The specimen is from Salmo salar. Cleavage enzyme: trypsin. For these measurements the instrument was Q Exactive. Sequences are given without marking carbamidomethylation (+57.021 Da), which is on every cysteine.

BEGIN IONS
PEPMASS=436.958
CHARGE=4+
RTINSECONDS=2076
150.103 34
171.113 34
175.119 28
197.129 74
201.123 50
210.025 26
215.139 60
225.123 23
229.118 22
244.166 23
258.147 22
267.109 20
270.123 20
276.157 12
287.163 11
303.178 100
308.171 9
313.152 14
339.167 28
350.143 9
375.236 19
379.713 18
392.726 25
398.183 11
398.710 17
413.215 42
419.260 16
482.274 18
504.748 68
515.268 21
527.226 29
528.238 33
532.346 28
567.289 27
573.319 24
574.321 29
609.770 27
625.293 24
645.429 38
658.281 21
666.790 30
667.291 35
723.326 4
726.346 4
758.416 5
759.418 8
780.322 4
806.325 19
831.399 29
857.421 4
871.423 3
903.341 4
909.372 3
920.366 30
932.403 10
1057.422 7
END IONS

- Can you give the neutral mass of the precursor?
  First m/z − 1.00728, then × 4: 1743.803 Da.

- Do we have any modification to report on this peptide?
  No, none.

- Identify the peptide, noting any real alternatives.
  {"GLELNYCRNPDHEK": "firm"}

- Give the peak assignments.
  171.113 -> b2 | 258.147 -> y2-H2O | 276.157 -> y2 | 313.152 -> y5^2 | 413.215 -> y3 | 528.238 -> y4 | 609.770 -> y9^2 | 625.293 -> y5 | 666.790 -> y10^2 | 667.291 -> y10^2 M+1 | 723.326 -> y11^2

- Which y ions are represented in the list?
  y2, y3, y4, y5, y9, y10 and y11.